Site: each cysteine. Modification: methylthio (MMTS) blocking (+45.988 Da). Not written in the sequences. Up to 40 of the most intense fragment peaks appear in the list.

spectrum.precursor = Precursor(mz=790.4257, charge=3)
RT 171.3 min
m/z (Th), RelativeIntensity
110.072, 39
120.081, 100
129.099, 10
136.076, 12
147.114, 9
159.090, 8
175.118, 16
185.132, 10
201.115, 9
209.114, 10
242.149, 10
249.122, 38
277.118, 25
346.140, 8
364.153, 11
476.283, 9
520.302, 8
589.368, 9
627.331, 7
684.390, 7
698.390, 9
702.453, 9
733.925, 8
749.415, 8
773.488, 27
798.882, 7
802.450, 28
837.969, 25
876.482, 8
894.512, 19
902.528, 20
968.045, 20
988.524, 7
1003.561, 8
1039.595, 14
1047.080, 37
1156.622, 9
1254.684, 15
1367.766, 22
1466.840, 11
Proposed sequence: FESAFLAHVLSQHEALLSTIR [99%]
Chemical formula: C108H169N29O31 | Error: +0.6 ppm | Intensity explained: 81% | Backbone bonds with an ion: 16 of 20 | Species: Gallus gallus
Peak labels:
imm F	120.081
imm H	110.072
a2	249.122
y19++	1047.080
y14++	802.450
y7	773.488
b2	277.118
y15++	837.969
y12	1367.766
y8	902.528
y17++	968.045
y16++	894.512
y1	175.118
y11	1254.684
y9	1039.595
y13	1466.840
b3	364.153
y6	702.453
y5	589.368
y19+++	698.390
y4	476.283
y9++	520.302
y18++	1003.561
b3-H2O	346.140
y13++	733.925
y12++	684.390

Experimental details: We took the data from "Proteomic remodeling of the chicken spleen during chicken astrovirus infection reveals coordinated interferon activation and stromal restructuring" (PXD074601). The sample was taken from Gallus gallus. Sample conditions: strain: specific-pathogen-free White Leghorn; material: spleen; time: 4 days post-infection. Peptides were produced with trypsin as the protease. Measurements were performed with Q Exactive as the instrument.